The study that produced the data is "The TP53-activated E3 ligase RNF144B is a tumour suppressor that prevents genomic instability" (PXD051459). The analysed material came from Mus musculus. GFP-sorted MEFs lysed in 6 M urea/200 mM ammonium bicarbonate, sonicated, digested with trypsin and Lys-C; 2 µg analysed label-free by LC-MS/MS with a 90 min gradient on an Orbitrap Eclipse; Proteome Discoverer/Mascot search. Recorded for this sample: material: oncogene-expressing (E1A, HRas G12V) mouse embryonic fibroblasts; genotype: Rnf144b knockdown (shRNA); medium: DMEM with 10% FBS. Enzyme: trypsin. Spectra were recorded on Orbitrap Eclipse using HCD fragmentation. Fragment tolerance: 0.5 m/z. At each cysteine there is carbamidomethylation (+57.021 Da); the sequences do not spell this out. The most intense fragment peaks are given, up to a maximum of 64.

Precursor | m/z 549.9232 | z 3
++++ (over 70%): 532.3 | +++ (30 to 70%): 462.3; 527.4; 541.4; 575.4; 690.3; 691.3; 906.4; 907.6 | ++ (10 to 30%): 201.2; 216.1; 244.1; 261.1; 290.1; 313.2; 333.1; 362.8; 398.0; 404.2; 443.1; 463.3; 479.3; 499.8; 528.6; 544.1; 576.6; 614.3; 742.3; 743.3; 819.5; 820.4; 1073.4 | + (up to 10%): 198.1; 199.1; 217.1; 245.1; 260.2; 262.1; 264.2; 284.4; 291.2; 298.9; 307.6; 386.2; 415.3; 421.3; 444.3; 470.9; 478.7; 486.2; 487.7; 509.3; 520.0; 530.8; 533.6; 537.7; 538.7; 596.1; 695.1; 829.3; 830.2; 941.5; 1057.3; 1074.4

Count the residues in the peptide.
Residues: 15.

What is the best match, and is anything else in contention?
- RSPGESQSEDIEASR - 99%

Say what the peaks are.
ion	m/z
a2	216.1
b2	244.1
y2	262.1
b5^2+	264.2
b6^2+	307.6
a3	313.2
y3	333.1
b7-H2O^2+	362.8
b8^2+	415.3
y4	462.3
y4 isotope	463.3
b9-H2O^2+	470.9
b5	527.4
b10^2+	537.7
precursor-H2O^3+	544.1
y5	575.4
b6	614.3
y6	690.3
b7	742.3
b7 isotope	743.3
y7	819.5
y7 isotope	820.4
b8	829.3
y8	906.4
b10	1073.4
b10 isotope	1074.4

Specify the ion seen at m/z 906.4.
m/z 906.4 is due to y8, that is, the last 8 residues (SEDIEASR), charge 1+.

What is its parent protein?
Ubiquitin-protein ligase E3A (Ube3a, O08759), residues 7 to 21.

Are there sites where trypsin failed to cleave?
1, after R1.

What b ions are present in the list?
b2, b5, b6, b7, b8 and b10.